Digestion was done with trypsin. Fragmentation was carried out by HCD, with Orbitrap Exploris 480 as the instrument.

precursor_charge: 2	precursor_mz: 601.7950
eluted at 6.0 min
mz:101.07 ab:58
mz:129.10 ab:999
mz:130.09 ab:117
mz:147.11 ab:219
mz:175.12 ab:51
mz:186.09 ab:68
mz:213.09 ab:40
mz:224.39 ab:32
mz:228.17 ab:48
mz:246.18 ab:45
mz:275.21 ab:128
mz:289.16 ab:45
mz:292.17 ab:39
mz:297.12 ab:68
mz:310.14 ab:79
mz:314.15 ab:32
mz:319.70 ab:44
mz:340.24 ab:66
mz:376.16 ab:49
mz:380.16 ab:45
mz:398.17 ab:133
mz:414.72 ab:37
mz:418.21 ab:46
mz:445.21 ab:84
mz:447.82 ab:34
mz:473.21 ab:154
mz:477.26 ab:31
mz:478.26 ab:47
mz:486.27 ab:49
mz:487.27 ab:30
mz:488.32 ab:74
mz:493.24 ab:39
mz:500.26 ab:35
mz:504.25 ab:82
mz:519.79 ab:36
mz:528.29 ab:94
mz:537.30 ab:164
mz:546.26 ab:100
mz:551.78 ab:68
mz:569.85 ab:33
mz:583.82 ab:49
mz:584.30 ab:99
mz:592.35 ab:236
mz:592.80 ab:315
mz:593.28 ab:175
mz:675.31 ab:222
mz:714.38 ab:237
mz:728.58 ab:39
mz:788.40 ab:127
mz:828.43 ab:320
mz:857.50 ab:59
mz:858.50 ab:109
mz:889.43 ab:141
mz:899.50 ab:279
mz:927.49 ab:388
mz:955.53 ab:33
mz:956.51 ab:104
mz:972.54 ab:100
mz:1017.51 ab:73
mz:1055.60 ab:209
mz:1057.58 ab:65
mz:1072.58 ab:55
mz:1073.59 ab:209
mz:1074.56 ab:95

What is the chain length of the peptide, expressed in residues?
It has 10 residues.

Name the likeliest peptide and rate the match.
QGQTLEQENR
Estimated confidence: almost certain, 99%

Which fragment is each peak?
175.12 y1 | 289.16 y2 | 418.21 y3 | 546.26 y4 | 675.31 y5 | 788.40 y6 | 889.43 y7 | 1017.51 y8 | 186.09 b2 | 314.15 b3 | 500.26 y8-H2O++ | 297.12 b3-NH3 | 398.17 b4-NH3 | 101.07 a1 | 592.80 prec-H2O++ | 593.28 prec-NH3++